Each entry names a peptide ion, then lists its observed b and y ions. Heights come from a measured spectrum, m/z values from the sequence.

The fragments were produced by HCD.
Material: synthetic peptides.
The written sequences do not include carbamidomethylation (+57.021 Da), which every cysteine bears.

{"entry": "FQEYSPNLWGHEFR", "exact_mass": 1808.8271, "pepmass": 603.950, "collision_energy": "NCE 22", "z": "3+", "m_z": [1155.569, 831.887, 831.390, 767.857, 703.336, 645.310, 621.804, 588.289, 578.288, 568.240, 416.198, 405.177, 322.187, 276.134], "y": [11, 34, 45, 1000, 307, 57, 193, 11, 182, 23, 23, 102, 23, 409], "annotation": ["y(9)", "y(13)^2", "y(6)", "y(12)^2", "y(11)^2", "y(5)", "y(10)^2", "y(4)", "y(9)^2", "b(4)", "y(6)^2", "b(3)", "y(2)", "b(2)"]}

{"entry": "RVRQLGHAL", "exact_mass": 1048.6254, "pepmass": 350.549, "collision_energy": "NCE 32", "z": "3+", "m_z": [710.442, 653.421, 459.773, 424.254, 412.278, 397.219, 355.725, 340.198, 327.214, 270.672, 256.177, 206.643, 203.139, 132.102], "y": [300, 20, 60, 630, 60, 30, 1000, 20, 90, 120, 40, 70, 140, 320], "annotation": ["b(6)", "b(5)", "b(8)^2", "b(7)^2", "b(3)", "y(4)", "b(6)^2", "y(3)", "b(5)^2", "b(4)^2", "b(2)", "b(3)^2", "y(2)", "y(1)"]}

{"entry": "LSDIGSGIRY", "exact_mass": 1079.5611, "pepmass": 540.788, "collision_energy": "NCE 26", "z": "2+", "m_z": [967.484, 880.452, 765.425, 652.341, 630.309, 595.320, 508.288, 486.256, 484.246, 451.266, 450.251, 440.730, 429.234, 383.216, 338.182, 316.150, 201.123, 182.081], "y": [270, 410, 200, 1000, 10, 160, 90, 30, 20, 20, 20, 10, 80, 20, 40, 380, 230, 60], "annotation": ["y(9)", "y(8)", "y(7)", "y(6)", "b(7)", "y(5)", "y(4)", "b(5)", "y(9)^2", "y(3)", "b(9)^2", "y(8)^2", "b(4)", "y(7)^2", "y(2)", "b(3)", "b(2)", "y(1)"]}

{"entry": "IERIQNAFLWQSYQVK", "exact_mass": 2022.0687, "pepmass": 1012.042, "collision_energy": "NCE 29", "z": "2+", "m_z": [1777.902, 1649.844, 1486.780, 1399.748, 1271.690, 1085.610, 1051.557, 972.526, 938.989, 938.473, 889.455, 825.458, 752.394, 743.894, 624.335, 537.303, 374.240, 246.181, 147.113], "y": [250, 375, 250, 500, 625, 1000, 125, 500, 125, 375, 125, 250, 250, 125, 500, 250, 250, 375, 250], "annotation": ["b(14)", "b(13)", "b(12)", "b(11)", "b(10)", "b(9)", "y(8)", "b(8)", "b(15)^2", "y(7)", "b(14)^2", "b(7)", "y(6)", "b(12)^2", "y(5)", "y(4)", "y(3)", "y(2)", "y(1)"]}

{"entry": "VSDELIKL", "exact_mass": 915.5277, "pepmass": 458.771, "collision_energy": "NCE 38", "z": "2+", "m_z": [817.467, 730.435, 615.408, 544.261, 486.365, 431.177, 373.281, 302.135, 260.197, 187.108, 132.102], "y": [170, 70, 70, 10, 70, 50, 180, 40, 1000, 170, 80], "annotation": ["y(7)", "y(6)", "y(5)", "b(5)", "y(4)", "b(4)", "y(3)", "b(3)", "y(2)", "b(2)", "y(1)"]}

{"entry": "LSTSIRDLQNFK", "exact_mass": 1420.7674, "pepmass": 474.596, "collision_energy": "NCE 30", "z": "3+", "m_z": [773.415, 764.394, 654.849, 649.367, 611.333, 560.809, 517.293, 408.224, 294.181, 201.123, 147.113], "y": [20, 20, 1000, 40, 510, 140, 40, 40, 90, 90, 70], "annotation": ["b(7)", "y(6)", "y(11)^2", "y(5)", "y(10)^2", "y(9)^2", "y(8)^2", "y(3)", "y(2)", "b(2)", "y(1)"]}

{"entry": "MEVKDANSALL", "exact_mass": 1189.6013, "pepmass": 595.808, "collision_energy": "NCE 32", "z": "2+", "m_z": [1059.514, 946.430, 930.525, 875.393, 831.457, 788.361, 674.318, 603.281, 530.261, 488.254, 473.719, 438.200, 394.684, 360.159, 316.223, 261.090, 245.186, 132.102], "y": [130, 1000, 50, 380, 70, 190, 190, 170, 20, 60, 100, 470, 80, 210, 10, 830, 940, 360], "annotation": ["b(10)", "b(9)", "y(9)", "b(8)", "y(8)", "b(7)", "b(6)", "b(5)", "b(10)^2", "b(4)", "b(9)^2", "b(8)^2", "b(7)^2", "b(3)", "y(3)", "b(2)", "y(2)", "y(1)"]}